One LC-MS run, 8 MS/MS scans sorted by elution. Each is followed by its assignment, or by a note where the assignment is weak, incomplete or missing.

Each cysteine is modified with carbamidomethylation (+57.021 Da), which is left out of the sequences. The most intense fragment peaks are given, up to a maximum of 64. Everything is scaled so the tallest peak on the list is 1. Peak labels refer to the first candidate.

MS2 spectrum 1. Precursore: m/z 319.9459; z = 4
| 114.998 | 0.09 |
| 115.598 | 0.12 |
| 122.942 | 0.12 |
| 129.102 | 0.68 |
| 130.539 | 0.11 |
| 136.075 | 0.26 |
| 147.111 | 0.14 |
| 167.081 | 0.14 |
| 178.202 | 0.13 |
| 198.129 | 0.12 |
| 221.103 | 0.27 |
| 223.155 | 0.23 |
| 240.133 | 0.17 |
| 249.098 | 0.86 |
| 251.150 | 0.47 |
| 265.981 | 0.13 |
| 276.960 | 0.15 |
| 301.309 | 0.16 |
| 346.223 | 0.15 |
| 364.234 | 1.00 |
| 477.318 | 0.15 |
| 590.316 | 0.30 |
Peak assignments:
y1	147.111
y5	590.316
b3	364.234
b4	477.318
y1-H2O	129.102
b3-H2O	346.223
Putative IDs:
* LLHILPGEEKK (0.90)
Elemental formula: C59H101N15O16 | Mass error: -0.5 ppm | From protein: Multiple RNA-binding domain-containing protein 1 (MRD1, Q06106)

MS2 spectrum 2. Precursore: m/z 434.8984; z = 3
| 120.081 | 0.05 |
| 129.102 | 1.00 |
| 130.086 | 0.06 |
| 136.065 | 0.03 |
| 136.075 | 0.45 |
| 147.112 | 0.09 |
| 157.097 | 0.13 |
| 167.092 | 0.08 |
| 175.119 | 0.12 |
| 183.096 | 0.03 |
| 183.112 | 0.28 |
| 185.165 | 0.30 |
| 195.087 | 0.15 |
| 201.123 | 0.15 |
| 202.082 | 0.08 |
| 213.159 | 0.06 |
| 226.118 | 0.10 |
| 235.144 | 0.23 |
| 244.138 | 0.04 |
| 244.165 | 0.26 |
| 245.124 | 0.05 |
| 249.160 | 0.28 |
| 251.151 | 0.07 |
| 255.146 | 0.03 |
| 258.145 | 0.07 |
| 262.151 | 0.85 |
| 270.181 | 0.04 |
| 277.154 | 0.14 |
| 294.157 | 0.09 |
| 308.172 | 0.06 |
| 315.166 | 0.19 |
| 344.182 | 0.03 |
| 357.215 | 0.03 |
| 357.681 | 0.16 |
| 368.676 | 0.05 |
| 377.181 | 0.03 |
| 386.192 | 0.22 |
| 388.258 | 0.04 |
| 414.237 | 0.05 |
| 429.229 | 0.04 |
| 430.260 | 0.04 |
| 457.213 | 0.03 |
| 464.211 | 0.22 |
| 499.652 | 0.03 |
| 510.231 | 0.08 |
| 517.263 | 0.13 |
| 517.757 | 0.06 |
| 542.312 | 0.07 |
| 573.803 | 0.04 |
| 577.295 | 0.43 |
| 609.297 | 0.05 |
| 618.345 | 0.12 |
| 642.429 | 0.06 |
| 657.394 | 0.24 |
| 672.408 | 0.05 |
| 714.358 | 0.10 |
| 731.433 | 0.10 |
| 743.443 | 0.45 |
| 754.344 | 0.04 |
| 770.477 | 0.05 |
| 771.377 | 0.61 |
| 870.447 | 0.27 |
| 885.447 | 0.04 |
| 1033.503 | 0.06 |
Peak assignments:
y1	175.119
y2	262.151
y3	377.181
y4	464.211
y5	577.295
y6	714.358
y6^2+	357.681
y7	771.377
y7^2+	386.192
y8	870.447
y9	1033.503
y9^2+	517.263
y10^2+	573.803
b2	157.097
b3	270.181
y2-H2O	244.138
y2-NH3	245.124
y7-NH3	754.344
a2	129.102
parent-NH3^3+	429.229
internal GH-CO	167.092
internal LS-H2O	183.112
internal VI-CO	185.165
internal GH	195.087
internal LS	201.123
internal VI	213.159
internal IY-CO	249.160
internal HL	251.151
internal IY	277.154
internal VGH	294.157
internal GHL	308.172
imm(Y)	136.075
Putative IDs:
* GVIYVGHLSDSR (0.99)
Elemental formula: C57H91N17O18 | Mass error: +0.4 ppm | From protein: rRNA biogenesis protein RRP5 (RRP5, Q05022)

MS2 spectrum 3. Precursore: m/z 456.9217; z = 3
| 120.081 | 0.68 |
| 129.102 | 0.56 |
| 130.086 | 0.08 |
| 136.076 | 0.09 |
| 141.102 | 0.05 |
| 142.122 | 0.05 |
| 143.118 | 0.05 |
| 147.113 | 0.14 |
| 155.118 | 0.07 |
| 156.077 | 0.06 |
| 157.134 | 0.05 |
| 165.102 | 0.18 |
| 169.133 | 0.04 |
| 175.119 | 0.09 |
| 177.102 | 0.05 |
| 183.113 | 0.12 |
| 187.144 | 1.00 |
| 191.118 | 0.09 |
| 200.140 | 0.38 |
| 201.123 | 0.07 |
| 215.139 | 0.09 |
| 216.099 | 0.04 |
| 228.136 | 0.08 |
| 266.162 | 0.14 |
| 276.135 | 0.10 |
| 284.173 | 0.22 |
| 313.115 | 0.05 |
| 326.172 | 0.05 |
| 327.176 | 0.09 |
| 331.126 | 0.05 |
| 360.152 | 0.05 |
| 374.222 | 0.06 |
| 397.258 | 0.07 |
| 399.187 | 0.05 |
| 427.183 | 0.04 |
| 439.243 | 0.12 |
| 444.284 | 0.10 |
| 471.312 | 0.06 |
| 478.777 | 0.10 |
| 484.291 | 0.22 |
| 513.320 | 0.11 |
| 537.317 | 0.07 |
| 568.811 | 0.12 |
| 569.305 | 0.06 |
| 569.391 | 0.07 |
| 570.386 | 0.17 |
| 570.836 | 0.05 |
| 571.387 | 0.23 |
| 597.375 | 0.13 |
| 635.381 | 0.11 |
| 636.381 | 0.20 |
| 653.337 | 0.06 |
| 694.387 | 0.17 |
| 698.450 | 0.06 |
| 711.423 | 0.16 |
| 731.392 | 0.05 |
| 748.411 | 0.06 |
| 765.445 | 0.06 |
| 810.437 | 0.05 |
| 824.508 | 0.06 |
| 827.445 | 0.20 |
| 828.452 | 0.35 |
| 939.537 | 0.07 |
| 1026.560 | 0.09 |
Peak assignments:
y1	147.113
y2	284.173
y3	397.258
y4	484.291
y5	597.375
y6	711.423
y7	824.508
y8	939.537
y9	1026.560
b2	215.139
y1-H2O	129.102
y1-NH3	130.086
y2-H2O	266.162
y6-NH3	694.387
y10-H2O^2+	568.811
y10-NH3^2+	569.305
b3-NH3	326.172
a2	187.144
internal QSD-H2O	313.115
internal QSD	331.126
Putative IDs:
* TIQSDLNLSLHK (0.99)
Elemental formula: C59H101N17O20 | Mass error: +1.7 ppm | From protein: Structural maintenance of chromosomes protein 2 (SMC2, P38989)

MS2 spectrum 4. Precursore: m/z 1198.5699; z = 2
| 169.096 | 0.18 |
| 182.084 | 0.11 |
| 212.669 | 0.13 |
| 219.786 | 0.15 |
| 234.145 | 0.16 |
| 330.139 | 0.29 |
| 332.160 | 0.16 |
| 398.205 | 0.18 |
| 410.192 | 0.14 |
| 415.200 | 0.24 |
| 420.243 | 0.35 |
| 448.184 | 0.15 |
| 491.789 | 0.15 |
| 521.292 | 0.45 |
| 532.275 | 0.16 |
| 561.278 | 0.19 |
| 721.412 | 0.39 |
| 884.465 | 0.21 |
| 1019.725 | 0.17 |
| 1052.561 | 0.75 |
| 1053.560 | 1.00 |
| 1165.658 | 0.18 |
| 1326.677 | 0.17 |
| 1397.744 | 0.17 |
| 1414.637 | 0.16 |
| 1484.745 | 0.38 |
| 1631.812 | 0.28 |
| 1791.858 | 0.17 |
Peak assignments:
y2	234.145
y4	420.243
y5	521.292
y7	721.412
y8	884.465
y10	1052.561
y11	1165.658
internal GSNA	330.139
internal PAY	332.160
internal PAYTV	532.275
Putative IDs:
* IGSNAYCFSACLPAYTVTSVSK (0.90)
Elemental formula: C105H162N26O34S2 | Mass error: +2.7 ppm | From protein: Serine palmitoyltransferase 1 (LCB1, P25045)

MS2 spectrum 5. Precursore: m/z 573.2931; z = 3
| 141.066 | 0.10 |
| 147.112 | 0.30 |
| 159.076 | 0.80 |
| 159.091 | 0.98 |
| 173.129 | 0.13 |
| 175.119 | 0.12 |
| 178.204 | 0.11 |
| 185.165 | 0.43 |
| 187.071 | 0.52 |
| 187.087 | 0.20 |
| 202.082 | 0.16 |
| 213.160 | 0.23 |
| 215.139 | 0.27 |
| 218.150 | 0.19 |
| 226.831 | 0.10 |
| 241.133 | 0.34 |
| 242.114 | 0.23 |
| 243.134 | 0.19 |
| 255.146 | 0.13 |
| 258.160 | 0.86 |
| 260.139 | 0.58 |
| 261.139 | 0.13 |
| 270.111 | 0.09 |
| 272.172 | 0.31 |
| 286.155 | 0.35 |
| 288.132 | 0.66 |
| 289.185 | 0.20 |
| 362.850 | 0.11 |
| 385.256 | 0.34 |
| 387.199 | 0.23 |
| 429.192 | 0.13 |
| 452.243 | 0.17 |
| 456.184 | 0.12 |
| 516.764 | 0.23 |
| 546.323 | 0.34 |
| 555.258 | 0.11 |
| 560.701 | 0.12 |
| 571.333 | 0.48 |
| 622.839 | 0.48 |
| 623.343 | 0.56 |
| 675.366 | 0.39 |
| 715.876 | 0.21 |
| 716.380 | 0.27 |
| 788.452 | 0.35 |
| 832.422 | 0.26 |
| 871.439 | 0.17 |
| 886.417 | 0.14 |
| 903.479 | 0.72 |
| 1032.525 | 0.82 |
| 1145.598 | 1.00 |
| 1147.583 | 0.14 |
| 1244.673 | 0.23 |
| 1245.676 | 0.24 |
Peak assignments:
y1	147.112
y2	218.150
y3	289.185
y5	546.323
y6	675.366
y7	788.452
y8	903.479
y8^2+	452.243
y9	1032.525
y9^2+	516.764
y10	1145.598
y11	1244.673
y11^2+	622.839
y12^2+	715.876
b2	187.071
b3-H2O	270.111
b4-H2O	456.184
b5-H2O	555.258
a2	159.076
internal VL-CO	185.165
internal VL	213.160
internal LE-CO	215.139
internal LE	243.134
internal WV-CO	258.160
internal TW-CO	260.139
internal WV	286.155
internal TW	288.132
internal TWV	387.199
imm(W)	159.091
y11^2+ 13C	623.343
y12^2+ 13C	716.380
y11 13C	1245.676
Putative IDs:
* DATWVLEDIEKEAAK (0.99)
Elemental formula: C76H120N18O27 | Mass error: +0.3 ppm | From protein: 25S rRNA (cytosine(2278)-C(5))-methyltransferase (RCM1, P53972)

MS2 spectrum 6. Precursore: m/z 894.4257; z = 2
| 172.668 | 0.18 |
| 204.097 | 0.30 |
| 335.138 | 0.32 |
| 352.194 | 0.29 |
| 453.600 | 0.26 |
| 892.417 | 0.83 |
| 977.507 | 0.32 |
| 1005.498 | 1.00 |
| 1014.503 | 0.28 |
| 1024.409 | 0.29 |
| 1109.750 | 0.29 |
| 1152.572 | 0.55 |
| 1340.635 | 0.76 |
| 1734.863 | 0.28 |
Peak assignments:
y2	204.097
y3	335.138
b3	352.194
b8	892.417
b9	1005.498
b10	1152.572
b12	1340.635
a9	977.507
Putative IDs:
* HLTPADQELFMGIMNA (0.90)
Elemental formula: C78H122N20O24S2 | Mass error: -0.8 ppm | From protein: Nonsense-mediated mRNA decay protein 5 (NMD5, P46970)

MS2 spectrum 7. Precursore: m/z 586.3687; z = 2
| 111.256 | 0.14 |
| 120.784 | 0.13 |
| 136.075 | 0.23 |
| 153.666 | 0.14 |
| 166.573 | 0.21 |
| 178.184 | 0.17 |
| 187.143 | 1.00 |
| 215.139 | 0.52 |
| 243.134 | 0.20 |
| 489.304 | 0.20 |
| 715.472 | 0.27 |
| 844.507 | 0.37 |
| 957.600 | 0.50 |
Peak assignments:
y4	489.304
y6	715.472
y7	844.507
y8	957.600
b2	215.139
a2	187.143
internal LE	243.134
Putative IDs:
* TLLELLTQLK (0.90)
Elemental formula: C54H98N12O16 | Mass error: +0.4 ppm | From protein: Serine/threonine-protein kinase TOR2 (TOR2, P32600)

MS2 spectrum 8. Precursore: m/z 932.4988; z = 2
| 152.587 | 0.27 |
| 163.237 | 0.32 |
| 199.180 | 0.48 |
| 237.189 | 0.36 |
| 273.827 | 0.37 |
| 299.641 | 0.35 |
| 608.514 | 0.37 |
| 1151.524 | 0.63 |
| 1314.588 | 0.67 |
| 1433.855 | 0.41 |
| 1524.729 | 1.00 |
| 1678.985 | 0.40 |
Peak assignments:
y9	1151.524
y10	1314.588
y12	1524.729
a2	199.180
Putative IDs:
* ILLPLYGYLETYYSR (0.60)
* other (0.40)

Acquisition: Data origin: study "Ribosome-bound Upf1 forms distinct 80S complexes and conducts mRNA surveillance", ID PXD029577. Sample origin: Saccharomyces cerevisiae. Conditions of this sample: method: Orbitrap Fusion Lumos, C-terminal FLAG tag dataset. Proteolytic enzyme: trypsin.